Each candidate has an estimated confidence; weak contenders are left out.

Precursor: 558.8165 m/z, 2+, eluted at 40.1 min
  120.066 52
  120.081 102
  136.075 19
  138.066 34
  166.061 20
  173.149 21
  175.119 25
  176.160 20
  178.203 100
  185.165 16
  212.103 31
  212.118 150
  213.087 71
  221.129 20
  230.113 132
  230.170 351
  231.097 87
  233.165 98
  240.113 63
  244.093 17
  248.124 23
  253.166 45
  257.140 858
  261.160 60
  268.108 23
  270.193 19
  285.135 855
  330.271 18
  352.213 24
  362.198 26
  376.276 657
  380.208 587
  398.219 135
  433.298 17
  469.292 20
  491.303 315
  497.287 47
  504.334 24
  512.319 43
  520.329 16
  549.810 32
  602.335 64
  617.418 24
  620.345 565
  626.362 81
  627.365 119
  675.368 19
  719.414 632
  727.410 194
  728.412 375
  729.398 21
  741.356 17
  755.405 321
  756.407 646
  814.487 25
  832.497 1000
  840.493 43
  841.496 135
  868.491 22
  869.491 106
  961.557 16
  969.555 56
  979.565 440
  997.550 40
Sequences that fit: {"HFLVEDK(+229.16)": 0.99}
Mass error: +0.6 ppm
Explained intensity: 67%
Bonds covered: 6 of 6
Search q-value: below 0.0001
Source protein: SEC24 homolog C, COPII coat complex component (Sec24c, G3X972)
Location: 1066-1072
Taxon: Mus musculus
Precursor neutral mass: 1115.618 Da
Order not fixed by the main ion series: none
Ions assigned: 120.081 is imm F, 230.170 is tag ion, 233.165 is int. FL-28, 257.140 is a2, 261.160 is int. FL, 285.135 is b2, 376.276 is y1, 380.208 is b3-18, 398.219 is b3, 469.292 is a4, 491.303 is y2, 497.287 is b4, 549.810 is precursor-18^2+, 602.335 is y3-18, 620.345 is y3, 719.414 is y4, 741.356 is b6, 814.487 is y5-18, 832.497 is y5, 961.557 is y6-18, 979.565 is y6

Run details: Species: Mus musculus. Conditions of this sample: run type: fraction series; material: liver; genotype: Hlcs floxed; time: 24 h fasted; tmt mix: eGFP-injected control and iCre-injected Hlcs liver knockout; fraction: 20. Protein cleavage by trypsin. Instrument and fragmentation method: Orbitrap Fusion Lumos, HCD.